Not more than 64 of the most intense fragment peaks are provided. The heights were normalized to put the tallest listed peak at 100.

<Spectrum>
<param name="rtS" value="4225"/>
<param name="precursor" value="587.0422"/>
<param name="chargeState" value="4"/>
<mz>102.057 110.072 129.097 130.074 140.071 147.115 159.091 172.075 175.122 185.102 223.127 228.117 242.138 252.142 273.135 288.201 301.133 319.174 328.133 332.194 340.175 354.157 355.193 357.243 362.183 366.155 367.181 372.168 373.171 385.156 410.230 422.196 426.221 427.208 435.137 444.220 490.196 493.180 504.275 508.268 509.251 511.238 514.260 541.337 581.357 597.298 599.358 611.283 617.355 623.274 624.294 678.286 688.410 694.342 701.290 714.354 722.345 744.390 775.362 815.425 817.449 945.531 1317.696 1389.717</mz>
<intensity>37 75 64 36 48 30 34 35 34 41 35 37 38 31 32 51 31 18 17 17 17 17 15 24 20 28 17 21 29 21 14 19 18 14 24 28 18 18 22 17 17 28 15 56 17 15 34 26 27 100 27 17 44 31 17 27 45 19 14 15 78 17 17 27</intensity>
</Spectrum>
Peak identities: 110.072 -> imm. H; 159.091 -> imm. W; 175.122 -> y1; 288.201 -> y2; 372.168 -> AYH internal; 504.275 -> y4; 599.358 -> y5-H2O; 617.355 -> y5; 688.410 -> y6; 817.449 -> y7; 945.531 -> y8; 1317.696 -> y11
Suggested sequence: ETNGIAAYHAGEWKEALSELR (0.90)
Mods: none; Mass error: -2.2 ppm; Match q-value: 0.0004; Organism: Corynebacterium glutamicum; Precursor neutral mass: 2344.140 Da

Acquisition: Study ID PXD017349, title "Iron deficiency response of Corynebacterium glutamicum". This one is from Corynebacterium glutamicum ATCC 13032. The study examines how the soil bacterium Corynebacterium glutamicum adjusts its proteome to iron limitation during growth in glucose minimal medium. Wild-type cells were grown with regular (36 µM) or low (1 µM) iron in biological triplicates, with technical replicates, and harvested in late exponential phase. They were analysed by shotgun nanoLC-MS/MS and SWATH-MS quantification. Sample conditions: strain: ATCC 13032; genotype: wild type; material: cells; medium: glucose minimal medium; time: late exponential phase; treatment: regular iron; dose: 36 µM iron. Protease for the digest: trypsin. Source instrument: TripleTOF 6600.